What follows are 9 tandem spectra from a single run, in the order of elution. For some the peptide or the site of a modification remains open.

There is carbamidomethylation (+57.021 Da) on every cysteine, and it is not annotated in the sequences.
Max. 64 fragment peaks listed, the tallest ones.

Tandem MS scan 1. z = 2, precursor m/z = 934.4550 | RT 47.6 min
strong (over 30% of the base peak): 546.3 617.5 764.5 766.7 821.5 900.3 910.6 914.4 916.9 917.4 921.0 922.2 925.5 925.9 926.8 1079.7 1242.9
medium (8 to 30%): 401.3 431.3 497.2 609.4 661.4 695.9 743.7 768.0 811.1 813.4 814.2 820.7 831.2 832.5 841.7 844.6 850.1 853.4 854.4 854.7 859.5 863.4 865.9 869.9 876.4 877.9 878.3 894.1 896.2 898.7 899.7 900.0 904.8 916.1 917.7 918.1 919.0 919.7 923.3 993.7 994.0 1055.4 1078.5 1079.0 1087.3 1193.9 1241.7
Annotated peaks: 431.3: y3, 546.3: y4, 617.5: y5, 764.5: y6, 863.4: y7, 1078.5: y9, 1241.7: y10, 497.2: b4-NH3, 609.4: b5-H2O, 859.5: b7-H2O, 925.9: precursor-H2O^2
Match: QQQ(deam)QLYSQVFADQQR - long shot; else QQQQ(deam)LYSQVFADQQR - long shot; else QQ(deam)QQLYSQVFADQQR - long shot; else QQQQLYSQ(deam)VFADQQR - long shot
The fragments leave the site open.

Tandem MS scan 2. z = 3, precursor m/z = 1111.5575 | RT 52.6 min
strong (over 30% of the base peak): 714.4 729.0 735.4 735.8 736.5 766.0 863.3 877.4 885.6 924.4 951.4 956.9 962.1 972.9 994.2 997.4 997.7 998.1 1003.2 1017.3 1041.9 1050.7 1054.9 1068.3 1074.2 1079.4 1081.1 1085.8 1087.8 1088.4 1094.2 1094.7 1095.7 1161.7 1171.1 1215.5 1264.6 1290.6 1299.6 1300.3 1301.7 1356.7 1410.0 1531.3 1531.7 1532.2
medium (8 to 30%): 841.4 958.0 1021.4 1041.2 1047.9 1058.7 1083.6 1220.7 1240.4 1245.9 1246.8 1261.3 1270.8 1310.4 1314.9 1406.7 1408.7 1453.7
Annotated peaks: 735.4: y6, 877.4: y8, 1161.7: y12, 1083.6: y22^2, 1245.9: y25^2, 1310.4: y26^2, 1408.7: y28^2, 714.4: b8, 1453.7: b15, 951.4: b19^2, 1264.6: b27^2, 1299.6: b28^2, 1410.0: b30^2, 1531.7: b32^2
Match: GMNGSAPVKPLN(deam)QSALYGNSALGGGLAAGYQDPR - long shot; else GMNGSAPVKPLNQ(deam)SALYGNSALGGGLAAGYQDPR - long shot; else GMN(deam)GSAPVKPLNQSALYGNSALGGGLAAGYQDPR - long shot; else GMNGSAPVKPLNQSALYGNSALGGGLAAGYQDPR via the M+1 peak - long shot

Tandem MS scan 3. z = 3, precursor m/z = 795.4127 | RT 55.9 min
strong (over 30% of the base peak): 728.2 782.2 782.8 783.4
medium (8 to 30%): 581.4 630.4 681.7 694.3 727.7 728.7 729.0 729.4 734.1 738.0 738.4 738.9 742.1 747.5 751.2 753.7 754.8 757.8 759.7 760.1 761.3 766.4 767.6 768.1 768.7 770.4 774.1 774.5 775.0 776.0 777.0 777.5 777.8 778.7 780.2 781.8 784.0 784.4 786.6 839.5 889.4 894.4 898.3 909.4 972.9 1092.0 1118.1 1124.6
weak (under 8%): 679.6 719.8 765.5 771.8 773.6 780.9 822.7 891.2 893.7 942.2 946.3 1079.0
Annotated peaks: 581.4: y5, 694.3: y6, 765.5: y7, 822.7: y8, 909.4: y9, 1124.6: y11, 942.2: y18^2, 889.4: b8, 630.4: b12^2, 781.8: b15^2, 738.0: b14^2 or y21^3
Match: TATKVQEMIGTVNTSGALSAFEK via the M+1 peak - very likely
Calculated mass: 2382.2101 Da

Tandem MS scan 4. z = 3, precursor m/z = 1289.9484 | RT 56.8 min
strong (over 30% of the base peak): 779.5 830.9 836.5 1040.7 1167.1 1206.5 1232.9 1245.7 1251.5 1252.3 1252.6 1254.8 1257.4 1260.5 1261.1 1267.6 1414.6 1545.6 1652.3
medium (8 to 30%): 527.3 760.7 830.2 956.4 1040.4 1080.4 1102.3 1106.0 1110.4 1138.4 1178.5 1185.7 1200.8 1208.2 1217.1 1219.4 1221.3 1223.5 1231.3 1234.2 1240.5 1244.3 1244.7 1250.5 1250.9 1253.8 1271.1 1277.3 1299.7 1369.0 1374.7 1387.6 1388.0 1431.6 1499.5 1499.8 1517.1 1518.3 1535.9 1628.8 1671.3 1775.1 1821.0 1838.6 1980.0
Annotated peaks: 779.5: y7, 836.5: y8, 1040.7: y10, 1299.7: y13, 1499.8: y15, 1223.5: y25^2, 527.3: b5, 1821.0: b16, 1414.6: b27^2, 1775.1: b34^2, 1535.9: b30-H2O^2
Match: APETQYQHPEIQADLVTSSGSQLSGSDGFGPSYISGR via the M+1 peak - toss-up; else APETQYQHPEIQADLVTSSGSQ(deam)LSGSDGFGPSYISGR - long shot; else APETQYQ(deam)HPEIQADLVTSSGSQLSGSDGFGPSYISGR - long shot

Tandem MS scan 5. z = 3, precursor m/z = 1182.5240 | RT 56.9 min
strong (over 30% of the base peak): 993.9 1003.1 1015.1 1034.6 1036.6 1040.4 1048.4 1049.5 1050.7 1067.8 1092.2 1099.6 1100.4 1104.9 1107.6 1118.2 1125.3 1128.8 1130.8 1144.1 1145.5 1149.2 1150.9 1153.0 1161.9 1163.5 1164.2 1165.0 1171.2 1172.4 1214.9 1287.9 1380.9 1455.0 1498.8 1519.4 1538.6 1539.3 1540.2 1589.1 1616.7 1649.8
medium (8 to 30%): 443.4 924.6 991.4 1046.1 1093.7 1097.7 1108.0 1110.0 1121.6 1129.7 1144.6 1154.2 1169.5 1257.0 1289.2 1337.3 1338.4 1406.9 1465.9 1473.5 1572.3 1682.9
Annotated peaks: 1036.6: y10, 1040.4: y20^2, 1164.2: y22^2, 1214.9: y23^2, 1539.3: y28^2, 1589.1: y29^2, 1465.9: y27^2 or b13
Match: TPLGVFQQVM(ox)TCSPCNGTGEISKPCGACSGDGR via the M+1 peak - very likely
Calculated mass: 3543.5309 Da

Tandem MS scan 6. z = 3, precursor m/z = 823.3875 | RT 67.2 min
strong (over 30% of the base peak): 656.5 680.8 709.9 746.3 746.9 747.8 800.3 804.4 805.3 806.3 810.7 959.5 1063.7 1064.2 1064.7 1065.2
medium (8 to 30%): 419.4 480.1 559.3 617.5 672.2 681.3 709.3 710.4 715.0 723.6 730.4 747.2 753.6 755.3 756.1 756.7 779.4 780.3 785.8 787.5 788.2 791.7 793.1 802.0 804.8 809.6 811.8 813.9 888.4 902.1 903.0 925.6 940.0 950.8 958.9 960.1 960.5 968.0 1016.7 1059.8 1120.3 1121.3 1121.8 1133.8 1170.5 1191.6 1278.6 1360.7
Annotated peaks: 419.4: y3, 959.5: y8, 1191.6: y10, 791.7: y14^2, 1120.3: y20^2, 559.3: b6, 672.2: b7, 800.3: b8, 1121.8: b11, 755.3: b15^2, 804.4: b16^2, 730.4: y6-NH3, 1360.7: b14-H2O, 680.8: b14-H2O^2, 746.3: b15-H2O^2, 1016.7: b20-H2O^2 or b10-H2O
Match: SAAEEALQSFSGVTMPN(deam)AEQPFR - toss-up; else SAAEEALQSFSGVTMPNAEQ(deam)PFR - long shot
The fragments leave the site open.

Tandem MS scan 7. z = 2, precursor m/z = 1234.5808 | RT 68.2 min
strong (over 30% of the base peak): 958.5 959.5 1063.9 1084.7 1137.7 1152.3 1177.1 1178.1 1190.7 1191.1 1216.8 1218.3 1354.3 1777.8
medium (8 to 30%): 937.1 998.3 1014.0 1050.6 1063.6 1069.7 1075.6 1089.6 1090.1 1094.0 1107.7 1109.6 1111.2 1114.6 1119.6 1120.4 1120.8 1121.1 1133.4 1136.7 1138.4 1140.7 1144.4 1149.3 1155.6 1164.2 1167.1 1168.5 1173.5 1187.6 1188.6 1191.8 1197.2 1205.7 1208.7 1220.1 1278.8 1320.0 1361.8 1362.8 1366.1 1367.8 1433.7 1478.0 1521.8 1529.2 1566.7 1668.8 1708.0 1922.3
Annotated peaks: -
Match: no confident match

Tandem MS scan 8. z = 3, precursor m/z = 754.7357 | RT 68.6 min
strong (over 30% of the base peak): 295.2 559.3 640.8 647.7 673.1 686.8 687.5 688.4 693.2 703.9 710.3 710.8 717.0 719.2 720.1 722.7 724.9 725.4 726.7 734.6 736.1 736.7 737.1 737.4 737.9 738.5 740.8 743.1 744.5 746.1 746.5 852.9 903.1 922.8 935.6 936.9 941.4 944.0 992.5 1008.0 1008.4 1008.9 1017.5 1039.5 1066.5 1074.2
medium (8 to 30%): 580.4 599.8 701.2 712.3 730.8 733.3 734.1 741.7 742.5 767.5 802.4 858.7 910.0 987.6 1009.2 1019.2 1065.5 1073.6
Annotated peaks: 559.3: y5, 802.4: b16^2, 944.0: b19^2, 1008.0: b20^2, 712.3: y7-NH3, 742.5: y14-H2O^2 or b8-H2O
Match: TKDLGGTSTTQEVVDAVIAKLD via the M+1 peak - long shot; else TKDLGGTSTTQ(deam)EVVDAVIAKLD - long shot
Either deamidation, or the instrument picked a heavier isotope.

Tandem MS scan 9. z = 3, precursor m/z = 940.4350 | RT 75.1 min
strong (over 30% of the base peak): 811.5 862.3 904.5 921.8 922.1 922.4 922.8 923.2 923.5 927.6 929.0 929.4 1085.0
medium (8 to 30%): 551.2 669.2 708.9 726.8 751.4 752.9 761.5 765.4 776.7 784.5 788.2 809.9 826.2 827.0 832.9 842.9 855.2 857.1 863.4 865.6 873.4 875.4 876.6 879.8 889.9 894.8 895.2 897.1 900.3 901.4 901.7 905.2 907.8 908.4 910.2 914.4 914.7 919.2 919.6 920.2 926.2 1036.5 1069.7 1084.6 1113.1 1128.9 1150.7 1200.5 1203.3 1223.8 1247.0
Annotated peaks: -
Match: no confident match

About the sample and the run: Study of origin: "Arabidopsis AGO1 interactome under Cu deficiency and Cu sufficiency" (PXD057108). Taxon: Arabidopsis thaliana. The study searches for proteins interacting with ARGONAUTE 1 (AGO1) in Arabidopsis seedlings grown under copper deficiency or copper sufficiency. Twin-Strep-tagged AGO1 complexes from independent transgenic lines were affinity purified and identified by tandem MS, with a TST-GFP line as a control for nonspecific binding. Seedlings grown 12 days on Cu-sufficient or Cu-deficient plates; TST-AGO1 complexes purified on Strep-Tactin XT; short SDS-PAGE, in-gel trypsin digestion, C18 desalting; nanoLC C18 60 min gradient, Orbitrap Fusion positive DDA Top50 with CID ion-trap MS/MS. Sample details: strain: Col-0; material: seedlings; time: 12 days growth; extract: Strep-Tactin affinity purification of TST-AGO1 complexes. Digestion enzyme: trypsin. Fragmentation was carried out by CID, with Orbitrap Fusion as the instrument. Fragments were measured at unit resolution, so match them within 0.5 m/z.